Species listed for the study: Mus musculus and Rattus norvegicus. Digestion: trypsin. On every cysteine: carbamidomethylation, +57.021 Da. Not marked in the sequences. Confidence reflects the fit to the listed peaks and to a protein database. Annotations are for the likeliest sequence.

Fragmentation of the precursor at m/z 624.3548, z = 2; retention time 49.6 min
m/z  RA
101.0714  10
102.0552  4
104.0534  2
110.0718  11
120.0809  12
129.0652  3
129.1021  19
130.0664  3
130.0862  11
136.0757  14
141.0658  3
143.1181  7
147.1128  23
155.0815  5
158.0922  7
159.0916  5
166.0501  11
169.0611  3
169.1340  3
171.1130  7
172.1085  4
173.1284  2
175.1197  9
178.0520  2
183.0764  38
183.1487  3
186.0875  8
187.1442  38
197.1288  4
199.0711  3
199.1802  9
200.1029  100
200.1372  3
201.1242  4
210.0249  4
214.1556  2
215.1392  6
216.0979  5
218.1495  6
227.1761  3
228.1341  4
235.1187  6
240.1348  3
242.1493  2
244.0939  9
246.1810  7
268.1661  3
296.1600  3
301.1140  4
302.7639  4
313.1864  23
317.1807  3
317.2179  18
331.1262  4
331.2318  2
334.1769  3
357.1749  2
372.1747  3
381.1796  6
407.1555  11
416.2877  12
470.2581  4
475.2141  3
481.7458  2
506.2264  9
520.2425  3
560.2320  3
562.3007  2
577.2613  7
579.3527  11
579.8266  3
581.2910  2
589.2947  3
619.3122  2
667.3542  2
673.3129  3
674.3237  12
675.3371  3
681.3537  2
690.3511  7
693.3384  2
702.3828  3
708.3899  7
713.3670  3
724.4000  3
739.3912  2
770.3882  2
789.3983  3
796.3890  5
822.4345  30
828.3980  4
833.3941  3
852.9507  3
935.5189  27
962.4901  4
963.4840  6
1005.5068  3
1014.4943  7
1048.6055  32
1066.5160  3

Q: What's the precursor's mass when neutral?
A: That works out to 1246.695 Da: (m/z − 1.00728) × 2.

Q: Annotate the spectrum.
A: 200.1029 b2; 183.0764 b2-NH3; 1048.6055 y9; 822.4345 y7; 935.5189 y8; 313.1864 b3; 147.1128 y1; 129.1021 y1-H2O; 317.2179 y3; 136.0757 immonium Y; 416.2877 y4; 407.1555 int. NEY; 579.3527 y5; 130.0862 y1-NH3; 101.0714 immonium Q; 506.2264 int. NEYV; 199.1802 int. LL-CO; 244.0939 int. NE; 171.1130 int. VA; 246.1810 y2; 143.1181 int. VA-CO; 708.3899 y6; 216.0979 int. NE-CO; 228.1341 int. LN; 102.0552 immonium E; 470.2581 int. LLNE; 172.1085 a2; 227.1761 int. LL; 200.1372 int. LN-CO; 579.8266 y10-H2O++; 296.1600 b3-NH3; 520.2425 int. LNEY; 334.1769 int. YVA; 357.1749 int. LNE; 214.1556 int. QL-CO; 242.1493 int. QL

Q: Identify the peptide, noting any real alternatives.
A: AQLLNEYVAVK
Confidence: 0.99

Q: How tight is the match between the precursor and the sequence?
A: The mass error is +2.3 ppm, as the calculated m/z is 624.3533.

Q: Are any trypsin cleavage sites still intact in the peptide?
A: The peptide contains none.

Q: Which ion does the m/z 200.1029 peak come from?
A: That peak, m/z 200.1029, is b2: the first 2 residues (AQ), charge 1+.